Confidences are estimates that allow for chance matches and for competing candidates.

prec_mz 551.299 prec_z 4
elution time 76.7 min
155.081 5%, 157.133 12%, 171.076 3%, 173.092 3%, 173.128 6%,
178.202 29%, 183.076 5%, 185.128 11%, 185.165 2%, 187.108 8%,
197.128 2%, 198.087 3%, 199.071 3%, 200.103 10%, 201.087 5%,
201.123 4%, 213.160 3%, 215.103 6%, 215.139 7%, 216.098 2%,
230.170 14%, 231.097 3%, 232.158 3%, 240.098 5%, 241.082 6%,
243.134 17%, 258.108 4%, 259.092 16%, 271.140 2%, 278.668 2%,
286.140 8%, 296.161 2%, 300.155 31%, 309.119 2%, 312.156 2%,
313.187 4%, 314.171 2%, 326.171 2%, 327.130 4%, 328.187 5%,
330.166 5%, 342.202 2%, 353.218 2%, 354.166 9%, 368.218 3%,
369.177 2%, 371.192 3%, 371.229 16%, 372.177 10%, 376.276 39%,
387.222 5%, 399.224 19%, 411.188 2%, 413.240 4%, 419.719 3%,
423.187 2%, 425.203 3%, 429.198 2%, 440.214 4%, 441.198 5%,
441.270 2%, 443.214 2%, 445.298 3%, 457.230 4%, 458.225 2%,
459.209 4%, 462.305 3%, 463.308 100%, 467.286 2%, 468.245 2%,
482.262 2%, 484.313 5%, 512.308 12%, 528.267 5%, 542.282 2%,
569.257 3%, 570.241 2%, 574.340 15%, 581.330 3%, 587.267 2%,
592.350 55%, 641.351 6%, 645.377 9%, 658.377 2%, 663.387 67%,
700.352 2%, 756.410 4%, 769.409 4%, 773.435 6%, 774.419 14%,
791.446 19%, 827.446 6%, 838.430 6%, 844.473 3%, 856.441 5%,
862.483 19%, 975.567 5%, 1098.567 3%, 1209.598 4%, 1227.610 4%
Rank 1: LADVLEQSLEELAQAESK(+229.16) (0.99)
Mods: a TMT 6/10/11-plex tag on K18
Molecular formula: C92[13C]4H161N22[15N]O35
Calculated mass: 2201.1630 Da
Intensity explained: 85%
Bonds covered: 15 of 17
Species: Mus musculus
Observed mass: 2201.167 Da
Identified fragments: 463.308 y2 | 663.387 y4 | 592.350 y3 | 376.276 y1 | 300.155 b3 | 862.483 y6 | 399.224 b4 | 791.446 y5 | 243.134 internal LE | 259.092 internal EE | 371.229 a4 | 574.340 y3-H2O | 774.419 y5-NH3 | 230.170 intact tag | 512.308 b5 | 157.133 a2 | 185.128 b2 | 372.177 internal LEE | 200.103 internal AQ | 645.377 y4-H2O | 354.166 internal LEE-H2O | 286.140 internal ADV | 187.108 internal DV-CO | 215.139 internal LE-CO | 773.435 y5-H2O | 641.351 b6 | 241.082 internal EE-H2O | 838.430 b8-H2O | 215.103 internal DV | 173.128 internal SL-CO | 856.441 b8 | 240.098 internal EQ-H2O | 387.222 y5-H2O 2+ | 328.187 internal DVL | 484.313 a5 | 201.087 internal AE | 330.166 internal SLE | 183.076 internal AE-H2O | 975.567 y7 | 1227.610 b11 | 313.187 internal LAQ | 1209.598 b11-H2O | 459.209 internal SLEE | 201.123 internal SL | 258.108 internal EQ | 457.230 internal DVLE | 769.409 b7 | 844.473 y6-H2O | 173.092 internal AE-CO | 371.192 internal LEQ | 213.160 internal VL | 445.298 y2-H2O | 1098.567 b10 | 198.087 internal QS-H2O | 231.097 internal EE-CO | 232.158 y2 2+ | 458.225 internal LEQS | 185.165 internal VL-CO | 312.156 internal SLE-H2O | 342.202 internal VLE | 296.161 internal ELA-H2O | 443.214 internal EELA | 216.098 internal QS | 271.140 internal AQA | 314.171 internal ELA

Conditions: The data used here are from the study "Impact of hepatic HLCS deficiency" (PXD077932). Taxon: Mus musculus. The sample: run type: fraction series; material: liver; genotype: Hlcs floxed; time: 24 h fasted; tmt mix: eGFP-injected control and iCre-injected Hlcs liver knockout; fraction: 16. Digestion enzyme: trypsin. Instrument: Orbitrap Fusion Lumos, HCD.